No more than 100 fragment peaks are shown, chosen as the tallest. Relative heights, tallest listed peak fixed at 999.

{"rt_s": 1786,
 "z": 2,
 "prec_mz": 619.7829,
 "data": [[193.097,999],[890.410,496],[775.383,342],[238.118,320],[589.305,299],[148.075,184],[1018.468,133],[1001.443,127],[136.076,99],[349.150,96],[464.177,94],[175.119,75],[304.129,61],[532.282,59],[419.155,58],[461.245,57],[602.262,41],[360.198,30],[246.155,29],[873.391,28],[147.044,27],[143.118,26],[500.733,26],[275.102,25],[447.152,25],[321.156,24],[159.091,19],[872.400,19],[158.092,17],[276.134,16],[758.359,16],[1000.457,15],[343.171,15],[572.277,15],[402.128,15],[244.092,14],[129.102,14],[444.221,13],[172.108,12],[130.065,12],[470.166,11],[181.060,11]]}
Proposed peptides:
1) [Carbamidomethyl]-YQDWGATNAR, moderate
Measured neutral mass: 1237.551 Da
Assignments: 175.12 = y1, 246.16 = y2, 360.20 = y3, 461.25 = y4, 532.28 = y5, 589.31 = y6, 775.38 = y7, 890.41 = y8, 1018.47 = y9, 349.15 = b2, 464.18 = b3, 158.09 = y1-NH3, 343.17 = y3-NH3, 444.22 = y4-NH3, 572.28 = y6-NH3, 758.36 = y7-NH3, 872.40 = y8-H2O, 873.39 = y8-NH3, 1000.46 = y9-H2O, 1001.44 = y9-NH3, 500.73 = y9-H2O++, 447.15 = b3-NH3, 193.10 = a1, 321.16 = a2, 244.09 = int(QD), 136.08 = Imm-Y, 159.09 = Imm-W

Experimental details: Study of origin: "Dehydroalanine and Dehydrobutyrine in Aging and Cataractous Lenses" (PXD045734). Sample origin: Homo sapiens. Digestion of the proteins employed trypsin. Spectra were acquired by HCD fragmentation; the instrument was Q Exactive.